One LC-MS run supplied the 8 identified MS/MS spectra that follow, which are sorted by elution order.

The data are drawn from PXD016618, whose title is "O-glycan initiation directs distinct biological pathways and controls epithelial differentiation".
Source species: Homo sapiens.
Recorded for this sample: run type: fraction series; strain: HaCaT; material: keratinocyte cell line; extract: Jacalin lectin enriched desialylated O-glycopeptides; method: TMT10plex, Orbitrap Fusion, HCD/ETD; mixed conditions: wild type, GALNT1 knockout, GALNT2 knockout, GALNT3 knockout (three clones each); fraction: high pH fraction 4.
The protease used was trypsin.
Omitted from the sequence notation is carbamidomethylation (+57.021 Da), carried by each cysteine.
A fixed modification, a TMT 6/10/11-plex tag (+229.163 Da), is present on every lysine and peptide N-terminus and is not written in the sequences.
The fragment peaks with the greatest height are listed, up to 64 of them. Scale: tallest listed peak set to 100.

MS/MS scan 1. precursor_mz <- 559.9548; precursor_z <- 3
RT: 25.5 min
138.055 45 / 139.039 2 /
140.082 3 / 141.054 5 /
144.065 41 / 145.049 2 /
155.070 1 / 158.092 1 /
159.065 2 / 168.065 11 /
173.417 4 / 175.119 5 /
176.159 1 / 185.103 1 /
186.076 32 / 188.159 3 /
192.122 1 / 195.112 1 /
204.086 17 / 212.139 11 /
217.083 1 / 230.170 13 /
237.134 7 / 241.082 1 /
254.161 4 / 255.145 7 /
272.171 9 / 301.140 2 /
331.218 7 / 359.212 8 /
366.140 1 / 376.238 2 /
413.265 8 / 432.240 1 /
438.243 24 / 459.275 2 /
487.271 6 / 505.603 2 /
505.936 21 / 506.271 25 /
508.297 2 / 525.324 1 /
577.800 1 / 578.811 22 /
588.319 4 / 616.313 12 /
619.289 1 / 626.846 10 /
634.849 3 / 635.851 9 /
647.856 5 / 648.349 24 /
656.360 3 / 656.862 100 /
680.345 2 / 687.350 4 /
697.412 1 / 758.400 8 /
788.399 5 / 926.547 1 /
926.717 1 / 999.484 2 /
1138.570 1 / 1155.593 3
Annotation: 175.119 is y1, 272.171 is y2, 525.324 is y4, 697.412 is y6, 359.212 is b1, 487.271 is b2, 616.313 is b3, 687.350 is b4, 788.399 is b5, 158.092 is y1-NH3, 254.161 is y2-H2O, 255.145 is y2-NH3, 508.297 is y4-NH3, 331.218 is a1, 459.275 is a2, 588.319 is a3, 138.055 is HexNAc fragment oxonium, 144.065 is HexNAc fragment oxonium, 168.065 is HexNAc-2H2O oxonium, 186.076 is HexNAc-H2O oxonium, 204.086 is HexNAc oxonium, 366.140 is HexHexNAc oxonium, 438.243 is Y0+++, 505.936 is Y1+++, 656.862 is Y0++, 758.400 is Y1++, 230.170 is whole tag, 506.271 is Y1+++ M+1
Best candidate: EQEAT[+365.1322]PRPR
Conf.: 90%
Modifications: O-linked sugar of composition HexNAc1Hex1 on T5
Backbone bonds with an ion: 7 of 8
From protein: Syndecan-1 (SDC1, P18827)
Precursor neutral mass: 1676.843 Da

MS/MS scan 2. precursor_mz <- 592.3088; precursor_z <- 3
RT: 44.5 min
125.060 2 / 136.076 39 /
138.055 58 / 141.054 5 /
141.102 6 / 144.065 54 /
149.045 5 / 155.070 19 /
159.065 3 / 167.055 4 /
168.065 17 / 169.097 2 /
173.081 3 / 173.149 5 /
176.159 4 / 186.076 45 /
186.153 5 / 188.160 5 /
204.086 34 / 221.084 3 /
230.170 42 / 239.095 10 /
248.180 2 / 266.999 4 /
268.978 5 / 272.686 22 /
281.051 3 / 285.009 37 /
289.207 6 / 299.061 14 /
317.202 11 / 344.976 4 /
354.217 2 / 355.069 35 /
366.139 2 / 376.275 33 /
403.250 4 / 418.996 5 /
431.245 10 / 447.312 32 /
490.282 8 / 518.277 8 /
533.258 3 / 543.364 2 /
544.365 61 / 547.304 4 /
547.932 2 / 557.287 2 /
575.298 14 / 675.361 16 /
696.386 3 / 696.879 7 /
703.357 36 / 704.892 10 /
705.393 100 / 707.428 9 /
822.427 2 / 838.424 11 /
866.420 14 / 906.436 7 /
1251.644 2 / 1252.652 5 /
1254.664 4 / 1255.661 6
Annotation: 376.275 is y1, 447.312 is y2, 544.365 is y3, 272.686 is y3++, 707.428 is y4, 354.217 is y4++, 317.202 is b1, 431.245 is b2, 518.277 is b3, 575.298 is b4, 703.357 is b5, 866.420 is b6, 557.287 is b4-H2O, 289.207 is a1, 403.250 is a2, 547.304 is a4, 675.361 is a5, 838.424 is a6, 138.055 is HexNAc fragment oxonium, 144.065 is HexNAc fragment oxonium, 168.065 is HexNAc-2H2O oxonium, 186.076 is HexNAc-H2O oxonium, 204.086 is HexNAc oxonium, 366.139 is HexHexNAc oxonium, 705.393 is Y0++, 141.102 is int PA-CO, 169.097 is int PA, 136.076 is immonium Y, 230.170 is whole tag
Best candidate: SNSGQYPAK and O-linked sugar of composition HexNAc1Hex1 (+365.132 Da), position not fixed by the fragments
Conf.: 90%
Precursor neutral mass: 1773.905 Da

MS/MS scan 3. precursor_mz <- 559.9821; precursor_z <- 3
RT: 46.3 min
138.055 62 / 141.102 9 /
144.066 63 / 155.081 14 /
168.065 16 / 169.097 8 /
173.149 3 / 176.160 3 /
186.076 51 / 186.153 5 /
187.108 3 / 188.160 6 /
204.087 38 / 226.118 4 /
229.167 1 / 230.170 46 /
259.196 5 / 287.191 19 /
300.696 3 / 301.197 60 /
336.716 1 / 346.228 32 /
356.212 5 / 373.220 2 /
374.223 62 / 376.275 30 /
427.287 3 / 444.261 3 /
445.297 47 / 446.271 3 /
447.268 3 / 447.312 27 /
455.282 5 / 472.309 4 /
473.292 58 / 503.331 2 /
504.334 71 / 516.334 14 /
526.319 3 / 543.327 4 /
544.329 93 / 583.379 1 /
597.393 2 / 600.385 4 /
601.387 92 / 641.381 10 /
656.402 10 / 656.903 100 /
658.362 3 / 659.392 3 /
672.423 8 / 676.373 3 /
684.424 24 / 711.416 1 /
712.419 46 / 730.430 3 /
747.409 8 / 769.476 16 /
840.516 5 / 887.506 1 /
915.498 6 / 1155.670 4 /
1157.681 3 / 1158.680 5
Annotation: 376.275 is y1, 447.312 is y2, 504.334 is y3, 601.387 is y4, 301.197 is y4++, 672.423 is y5, 336.716 is y5++, 769.476 is y6, 840.516 is y7, 287.191 is b1, 374.223 is b2, 473.292 is b3, 544.329 is b4, 641.381 is b5, 712.419 is b6, 583.379 is y4-H2O, 356.212 is b2-H2O, 455.282 is b3-H2O, 526.319 is b4-H2O, 259.196 is a1, 346.228 is a2, 445.297 is a3, 516.334 is a4, 684.424 is a6, 138.055 is HexNAc fragment oxonium, 144.066 is HexNAc fragment oxonium, 168.065 is HexNAc-2H2O oxonium, 186.076 is HexNAc-H2O oxonium, 204.087 is HexNAc oxonium, 656.903 is Y0++, 141.102 is int AP-CO, 155.081 is int PG, 169.097 is int AP, 187.108 is int SV, 226.118 is int APG, 230.170 is whole tag
Best candidate: GS[+365.1322]VAPAPGAK
Conf.: 90%
Modifications: O-linked sugar of composition HexNAc1Hex1 on S2
Backbone bonds with an ion: 9 of 9
From protein: Xyloside xylosyltransferase 1 (XXYLT1, Q8NBI6)
Precursor neutral mass: 1676.924 Da

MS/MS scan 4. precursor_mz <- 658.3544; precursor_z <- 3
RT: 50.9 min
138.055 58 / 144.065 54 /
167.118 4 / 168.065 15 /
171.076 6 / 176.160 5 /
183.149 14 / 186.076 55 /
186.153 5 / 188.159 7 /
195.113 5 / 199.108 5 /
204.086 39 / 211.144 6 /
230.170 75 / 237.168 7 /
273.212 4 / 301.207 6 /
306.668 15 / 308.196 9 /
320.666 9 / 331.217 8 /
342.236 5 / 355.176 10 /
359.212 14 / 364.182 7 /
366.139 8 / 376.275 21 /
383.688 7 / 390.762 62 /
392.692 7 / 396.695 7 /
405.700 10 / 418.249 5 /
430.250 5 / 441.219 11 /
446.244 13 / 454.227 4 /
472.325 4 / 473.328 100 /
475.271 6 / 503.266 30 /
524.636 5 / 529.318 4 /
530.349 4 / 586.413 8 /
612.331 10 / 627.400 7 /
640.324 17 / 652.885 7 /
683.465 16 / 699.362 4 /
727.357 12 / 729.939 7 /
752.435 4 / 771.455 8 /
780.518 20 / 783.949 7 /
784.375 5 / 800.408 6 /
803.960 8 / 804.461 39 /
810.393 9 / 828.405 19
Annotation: 376.275 is y1, 473.328 is y2, 237.168 is y2++, 586.413 is y3, 683.465 is y4, 342.236 is y4++, 780.518 is y5, 390.762 is y5++, 359.212 is b1, 446.244 is b2, 503.266 is b3, 640.324 is b4, 320.666 is b4++, 727.357 is b5, 364.182 is b5++, 828.405 is b6, 355.176 is b5-H2O++, 810.393 is b6-H2O, 405.700 is b6-H2O++, 454.227 is b7-H2O++, 331.217 is a1, 418.249 is a2, 475.271 is a3, 612.331 is a4, 699.362 is a5, 800.408 is a6, 138.055 is HexNAc fragment oxonium, 144.065 is HexNAc fragment oxonium, 168.065 is HexNAc-2H2O oxonium, 186.076 is HexNAc-H2O oxonium, 204.086 is HexNAc oxonium, 366.139 is HexHexNAc oxonium, 804.461 is Y0++, 167.118 is int PP-CO, 183.149 is int PL-CO, 195.113 is int PP, 199.108 is int TP, 211.144 is int PL, 308.196 is int PPL, 230.170 is whole tag
Best candidate: ESGHSTPPLPK with O-linked sugar of composition HexNAc1Hex1 (+365.132 Da) (unlocalised)
Conf.: 90%
Precursor neutral mass: 1972.041 Da

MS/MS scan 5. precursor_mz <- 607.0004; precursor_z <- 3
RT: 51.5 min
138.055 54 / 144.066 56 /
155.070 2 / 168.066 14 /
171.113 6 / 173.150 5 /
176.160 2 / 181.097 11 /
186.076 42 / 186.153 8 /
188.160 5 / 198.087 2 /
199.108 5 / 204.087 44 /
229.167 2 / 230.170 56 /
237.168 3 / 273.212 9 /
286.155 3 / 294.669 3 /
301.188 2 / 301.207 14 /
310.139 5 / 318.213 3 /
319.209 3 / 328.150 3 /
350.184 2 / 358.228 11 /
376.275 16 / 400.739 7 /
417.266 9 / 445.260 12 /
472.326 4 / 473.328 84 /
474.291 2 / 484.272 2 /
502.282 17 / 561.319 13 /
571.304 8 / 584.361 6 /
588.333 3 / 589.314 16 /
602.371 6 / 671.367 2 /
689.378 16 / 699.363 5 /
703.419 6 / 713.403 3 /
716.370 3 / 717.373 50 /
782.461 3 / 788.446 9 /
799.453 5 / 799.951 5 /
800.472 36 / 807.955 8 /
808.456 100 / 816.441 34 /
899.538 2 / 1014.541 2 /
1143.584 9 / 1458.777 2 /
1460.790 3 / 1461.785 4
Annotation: 376.275 is y1, 473.328 is y2, 237.168 is y2++, 602.371 is y3, 703.419 is y4, 800.472 is y5, 400.739 is y5++, 899.538 is y6, 301.207 is b1, 358.228 is b2, 445.260 is b3, 502.282 is b4, 589.314 is b5, 717.373 is b6, 816.441 is b7, 1014.541 is b9, 1143.584 is b10, 584.361 is y3-H2O, 782.461 is y5-H2O, 484.272 is b4-H2O, 571.304 is b5-H2O, 699.363 is b6-H2O, 273.212 is a1, 417.266 is a3, 561.319 is a5, 689.378 is a6, 788.446 is a7, 138.055 is HexNAc fragment oxonium, 144.066 is HexNAc fragment oxonium, 168.066 is HexNAc-2H2O oxonium, 186.076 is HexNAc-H2O oxonium, 204.087 is HexNAc oxonium, 808.456 is Y0++, 171.113 is int PT-CO, 181.097 is int PT-H2O, 199.108 is int PT, 310.139 is int PTE-H2O, 328.150 is int PTE, 230.170 is whole tag
Best candidate: AGSGSQVPTEPK, carrying O-linked sugar of composition HexNAc1 (+203.079 Da) at an undetermined site
Conf.: 90%
Precursor neutral mass: 1817.979 Da

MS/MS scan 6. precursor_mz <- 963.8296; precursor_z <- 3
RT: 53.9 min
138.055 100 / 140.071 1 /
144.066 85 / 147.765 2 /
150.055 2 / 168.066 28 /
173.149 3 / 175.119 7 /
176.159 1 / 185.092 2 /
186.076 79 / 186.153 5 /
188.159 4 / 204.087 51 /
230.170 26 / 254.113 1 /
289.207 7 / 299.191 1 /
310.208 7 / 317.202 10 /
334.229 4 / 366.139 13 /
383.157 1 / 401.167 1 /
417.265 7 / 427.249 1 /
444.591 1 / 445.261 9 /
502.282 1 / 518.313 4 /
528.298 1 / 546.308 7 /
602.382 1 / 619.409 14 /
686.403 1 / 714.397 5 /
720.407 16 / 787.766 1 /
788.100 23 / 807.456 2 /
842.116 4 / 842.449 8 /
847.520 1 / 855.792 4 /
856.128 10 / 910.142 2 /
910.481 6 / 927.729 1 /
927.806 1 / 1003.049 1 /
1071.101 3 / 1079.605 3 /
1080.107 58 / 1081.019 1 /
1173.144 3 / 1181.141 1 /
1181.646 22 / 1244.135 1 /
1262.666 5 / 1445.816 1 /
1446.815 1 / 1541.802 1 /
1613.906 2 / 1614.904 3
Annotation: 175.119 is y1, 619.409 is y3, 310.208 is y3++, 847.520 is y5, 1445.816 is y11, 1613.906 is y13, 807.456 is y13++, 317.202 is b1, 445.261 is b2, 546.308 is b3, 714.397 is b5, 602.382 is y3-NH3, 427.249 is b2-H2O, 528.298 is b3-H2O, 289.207 is a1, 417.265 is a2, 518.313 is a3, 686.403 is a5, 138.055 is HexNAc fragment oxonium, 144.066 is HexNAc fragment oxonium, 168.066 is HexNAc-2H2O oxonium, 186.076 is HexNAc-H2O oxonium, 204.087 is HexNAc oxonium, 366.139 is HexHexNAc oxonium, 720.407 is Y0+++, 788.100 is Y1+++, 1080.107 is Y0++, 1181.646 is Y1++, 185.092 is int PS, 401.167 is int PSSE, 230.170 is whole tag, 1446.815 is y11 M+1, 1614.904 is y13 M+1
Best candidate: SQTPAPSSEVVLDSKR and O-linked sugar of composition HexNAc2Hex2 (+730.264 Da), position not fixed by the fragments
Conf.: 90%
Precursor neutral mass: 2888.467 Da

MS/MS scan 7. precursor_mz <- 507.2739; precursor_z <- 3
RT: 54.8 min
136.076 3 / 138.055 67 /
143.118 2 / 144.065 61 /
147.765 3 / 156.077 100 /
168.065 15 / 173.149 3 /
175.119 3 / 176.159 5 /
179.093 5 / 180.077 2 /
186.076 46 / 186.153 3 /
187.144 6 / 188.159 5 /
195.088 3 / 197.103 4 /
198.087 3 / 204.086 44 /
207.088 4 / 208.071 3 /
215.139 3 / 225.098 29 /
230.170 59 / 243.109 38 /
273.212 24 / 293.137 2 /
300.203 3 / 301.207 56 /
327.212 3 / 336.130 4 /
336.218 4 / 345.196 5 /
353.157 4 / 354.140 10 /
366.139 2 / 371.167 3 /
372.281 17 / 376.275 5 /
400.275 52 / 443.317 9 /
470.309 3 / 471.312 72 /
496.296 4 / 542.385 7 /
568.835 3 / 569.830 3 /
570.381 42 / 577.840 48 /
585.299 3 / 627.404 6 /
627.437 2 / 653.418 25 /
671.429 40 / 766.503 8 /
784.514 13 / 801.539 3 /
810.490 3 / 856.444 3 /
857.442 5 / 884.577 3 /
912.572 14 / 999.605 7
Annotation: 156.077 is y1, 243.109 is y2, 371.167 is y3, 585.299 is y5, 301.207 is b1, 400.275 is b2, 471.312 is b3, 570.381 is b4, 671.429 is b5, 784.514 is b6, 912.572 is b7, 999.605 is b8, 225.098 is y2-H2O, 353.157 is y3-H2O, 354.140 is y3-NH3, 653.418 is b5-H2O, 766.503 is b6-H2O, 273.212 is a1, 372.281 is a2, 443.317 is a3, 542.385 is a4, 884.577 is a7, 138.055 is HexNAc fragment oxonium, 144.065 is HexNAc fragment oxonium, 168.065 is HexNAc-2H2O oxonium, 186.076 is HexNAc-H2O oxonium, 204.086 is HexNAc oxonium, 366.139 is HexHexNAc oxonium, 577.840 is Y0++, 187.144 is int TL-CO, 215.139 is int TL, 230.170 is whole tag
Best candidate: AVAVTLQSH and O-linked sugar of composition HexNAc1Hex1 (+365.132 Da), position not fixed by the fragments
Conf.: 90%
Precursor neutral mass: 1518.800 Da

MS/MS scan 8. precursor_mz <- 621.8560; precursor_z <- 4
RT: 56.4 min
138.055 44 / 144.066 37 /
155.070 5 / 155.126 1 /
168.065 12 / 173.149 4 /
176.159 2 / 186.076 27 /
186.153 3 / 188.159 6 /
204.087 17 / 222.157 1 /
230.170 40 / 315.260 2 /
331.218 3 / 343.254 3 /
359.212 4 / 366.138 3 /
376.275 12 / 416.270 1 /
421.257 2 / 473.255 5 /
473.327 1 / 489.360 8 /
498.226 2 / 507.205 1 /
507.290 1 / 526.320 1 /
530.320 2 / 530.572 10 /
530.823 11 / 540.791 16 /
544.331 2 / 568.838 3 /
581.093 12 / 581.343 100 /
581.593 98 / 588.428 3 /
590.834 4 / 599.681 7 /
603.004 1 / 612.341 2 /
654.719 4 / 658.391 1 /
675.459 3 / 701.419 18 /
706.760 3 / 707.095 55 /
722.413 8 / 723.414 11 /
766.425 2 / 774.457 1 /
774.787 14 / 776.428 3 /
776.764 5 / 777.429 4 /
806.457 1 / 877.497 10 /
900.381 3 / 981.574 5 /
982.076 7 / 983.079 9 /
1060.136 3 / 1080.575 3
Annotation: 376.275 is y1, 489.360 is y2, 588.428 is y3, 675.459 is y4, 359.212 is b1, 473.255 is b2, 658.391 is b7++, 766.425 is b9++, 331.218 is a1, 544.331 is a3, 138.055 is HexNAc fragment oxonium, 144.066 is HexNAc fragment oxonium, 168.065 is HexNAc-2H2O oxonium, 186.076 is HexNAc-H2O oxonium, 204.087 is HexNAc oxonium, 366.138 is HexHexNAc oxonium, 530.572 is Y0++++, 581.343 is Y1++++, 707.095 is Y0+++, 774.787 is Y1+++, 1060.136 is Y0++, 230.170 is whole tag, 530.823 is Y0++++ M+1, 581.593 is Y1++++ M+1
Best candidate: ENVRKTEESVLK, carrying O-linked sugar of composition HexNAc1Hex1 (+365.132 Da) at an undetermined site
Conf.: 90%
Precursor neutral mass: 2483.395 Da